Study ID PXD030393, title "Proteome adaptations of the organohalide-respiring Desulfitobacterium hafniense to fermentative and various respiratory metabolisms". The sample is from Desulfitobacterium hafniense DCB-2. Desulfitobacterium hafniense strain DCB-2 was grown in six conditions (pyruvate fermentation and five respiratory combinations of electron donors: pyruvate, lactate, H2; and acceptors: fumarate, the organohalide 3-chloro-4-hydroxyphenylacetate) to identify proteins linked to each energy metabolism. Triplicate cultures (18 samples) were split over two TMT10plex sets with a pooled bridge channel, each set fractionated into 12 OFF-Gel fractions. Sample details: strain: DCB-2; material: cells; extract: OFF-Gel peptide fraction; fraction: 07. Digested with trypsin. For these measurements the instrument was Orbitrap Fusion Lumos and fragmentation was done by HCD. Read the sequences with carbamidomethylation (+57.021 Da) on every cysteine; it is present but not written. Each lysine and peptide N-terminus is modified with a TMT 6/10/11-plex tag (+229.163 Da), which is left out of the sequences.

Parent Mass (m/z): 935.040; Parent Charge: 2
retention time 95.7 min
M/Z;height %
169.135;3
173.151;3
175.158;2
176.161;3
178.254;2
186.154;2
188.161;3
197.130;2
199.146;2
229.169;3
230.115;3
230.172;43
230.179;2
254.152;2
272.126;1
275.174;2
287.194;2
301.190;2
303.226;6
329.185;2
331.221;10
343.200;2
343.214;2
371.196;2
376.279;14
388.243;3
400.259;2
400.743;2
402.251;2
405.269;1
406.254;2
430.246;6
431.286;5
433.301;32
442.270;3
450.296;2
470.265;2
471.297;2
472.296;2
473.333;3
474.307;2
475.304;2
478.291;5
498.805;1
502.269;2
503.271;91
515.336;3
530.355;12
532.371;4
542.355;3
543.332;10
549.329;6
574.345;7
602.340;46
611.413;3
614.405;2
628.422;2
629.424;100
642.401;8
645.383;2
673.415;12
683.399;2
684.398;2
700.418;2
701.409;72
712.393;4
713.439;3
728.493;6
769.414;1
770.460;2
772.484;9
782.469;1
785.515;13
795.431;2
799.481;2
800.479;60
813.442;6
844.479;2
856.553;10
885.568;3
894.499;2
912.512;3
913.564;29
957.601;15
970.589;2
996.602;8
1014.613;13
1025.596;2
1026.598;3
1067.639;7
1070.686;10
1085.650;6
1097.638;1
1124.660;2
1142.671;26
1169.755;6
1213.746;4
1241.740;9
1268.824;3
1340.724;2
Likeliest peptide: TFAYTVLAQDGPK - probable
Molecular formula: C81[13C]8H139N17[15N]2O24
Share of listed intensity explained: 14%
Source protein: Methyl-accepting chemotaxis sensory transducer (Dhaf_3774, B8FRN0)
Residues: 143-155
Neutral mass: 1868.065 Da
Ion assignments: [(230.172, "intact tag"), (303.226, "a1"), (331.221, "b1"), (376.279, "y1"), (450.296, "a2"), (473.333, "y2"), (478.291, "b2"), (530.355, "y3"), (549.329, "b3"), (645.383, "y4"), (684.398, "a4"), (712.393, "b4"), (795.431, "b5-H2O"), (813.442, "b5"), (844.479, "y6"), (894.499, "b6-H2O"), (912.512, "b6"), (1025.596, "b7")]